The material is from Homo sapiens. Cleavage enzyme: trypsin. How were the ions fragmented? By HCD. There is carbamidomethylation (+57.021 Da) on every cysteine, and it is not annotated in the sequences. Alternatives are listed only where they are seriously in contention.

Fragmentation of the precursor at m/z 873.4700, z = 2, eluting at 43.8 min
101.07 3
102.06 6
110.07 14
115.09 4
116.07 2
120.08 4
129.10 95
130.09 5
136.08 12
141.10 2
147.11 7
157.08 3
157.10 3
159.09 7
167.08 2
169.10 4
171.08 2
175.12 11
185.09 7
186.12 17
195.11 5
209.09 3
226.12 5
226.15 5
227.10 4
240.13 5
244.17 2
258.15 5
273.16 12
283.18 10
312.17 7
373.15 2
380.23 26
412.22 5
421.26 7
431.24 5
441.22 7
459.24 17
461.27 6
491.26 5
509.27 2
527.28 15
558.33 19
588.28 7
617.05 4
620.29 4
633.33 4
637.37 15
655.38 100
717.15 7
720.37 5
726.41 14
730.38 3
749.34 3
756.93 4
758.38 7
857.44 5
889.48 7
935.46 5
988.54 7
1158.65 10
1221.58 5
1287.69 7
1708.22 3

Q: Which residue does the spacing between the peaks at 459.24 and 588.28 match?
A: Gap 129.04: glutamate (E), residue mass 129.04.

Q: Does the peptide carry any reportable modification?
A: No.

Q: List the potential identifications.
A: SGKWEGLVYAPPGKEK
Confidence: 90%

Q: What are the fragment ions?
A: 655.38 [y6]; 129.10 [y1-18]; 380.23 [PPGK internal]; 558.33 [y5]; 186.12 [GK internal]; 459.24 [b4]; 637.37 [y6-18]; 726.41 [y7]; 136.08 [imm. Y]; 273.16 [b3]; 283.18 [PGK internal]; 1158.65 [y11]; 588.28 [b5]; 147.11 [y1]; 889.48 [y8]; 159.09 [imm. W]; 758.38 [b7]; 441.22 [b4-18]; 988.54 [y9]; 1287.69 [y12]; 461.27 [y4]; 102.06 [imm. E]; 431.24 [a4]; 130.09 [y1-17]; 195.11 [PP internal]; 412.22 [PGKE internal]; 258.15 [y2-18]; 857.44 [b8]; 169.10 [AP internal]; 730.38 [a7]; 509.27 [PPGKE internal]; 373.15 [WEG internal]; 141.10 [AP-28 internal]

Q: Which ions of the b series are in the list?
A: b3, b4, b5, b7 and b8.